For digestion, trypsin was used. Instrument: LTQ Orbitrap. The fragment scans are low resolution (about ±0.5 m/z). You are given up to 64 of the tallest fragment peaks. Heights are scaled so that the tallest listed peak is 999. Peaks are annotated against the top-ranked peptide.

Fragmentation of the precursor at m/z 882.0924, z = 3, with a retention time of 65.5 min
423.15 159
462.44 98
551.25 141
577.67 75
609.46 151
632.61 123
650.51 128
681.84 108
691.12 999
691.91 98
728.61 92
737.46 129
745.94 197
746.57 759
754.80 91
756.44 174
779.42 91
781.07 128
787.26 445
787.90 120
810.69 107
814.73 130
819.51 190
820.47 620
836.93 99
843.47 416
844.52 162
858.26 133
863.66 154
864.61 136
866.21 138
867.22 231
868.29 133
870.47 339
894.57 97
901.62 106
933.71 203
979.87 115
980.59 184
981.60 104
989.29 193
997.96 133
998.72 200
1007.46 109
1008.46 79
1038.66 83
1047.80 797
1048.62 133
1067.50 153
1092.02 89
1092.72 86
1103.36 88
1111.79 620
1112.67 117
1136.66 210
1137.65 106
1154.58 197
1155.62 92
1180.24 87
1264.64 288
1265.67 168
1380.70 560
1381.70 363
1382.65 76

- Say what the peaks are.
  462.44 = y4; 609.46 = y5 +F; 756.44 = y6 +F; 843.47 = y7 +S; 980.59 = y8 +H; 1067.50 = y9 +S; 1154.58 = y10 +S; 577.67 = y10 2+; 1380.70 = y12 +PE; 691.12 = y12 2+; 754.80 = y13 2+ +Q; 819.51 = y14 2+ +E; 933.71 = y16 2+ +DI; 997.96 = y17 2+ +E; 1047.80 = y18 2+ +V; 1111.79 = y19 2+ +K; 1180.24 = y20 2+ +H; 787.26 = y20 3+; 820.47 = y21 3+ +V; 423.15 = b4; 551.25 = b5 +K; 650.51 = b6 +V; 779.42 = b7 +E; 894.57 = b8 +D; 1007.46 = b9 +I; 1264.64 = b11 +EQ; 901.62 = b16 2+; 1092.02 = b19 2+ +SFF; 681.84 = b12 2+ or y12-H2O 2+; 745.94 = b13 2+ or y13-H2O 2+; 1136.66 = b10 or y10-H2O; 844.52 = y7 13C; 981.60 = y8 13C; 1008.46 = b9 13C; 1155.62 = y10 13C; 1265.67 = b11 13C; 1381.70 = y12 13C

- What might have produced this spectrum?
  1) GEVHKVEDIEQPESSHSFFSISR (confidence 99%)

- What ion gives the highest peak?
  At m/z 691.12 the ion is y12 2+, which denotes the last 12 residues (PESSHSFFSISR), charge 2+.

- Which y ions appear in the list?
  y4, y5, y6, y7, y8, y9, y10, y12, y13, y14, y16, y17, y18, y19, y20 and y21.

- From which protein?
  Uncharacterized protein YBR053C (YBR053C, P38235), residues 47 to 69.

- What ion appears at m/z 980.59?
  That peak, m/z 980.59, is y8: the last 8 residues (HSFFSISR), charge 1+.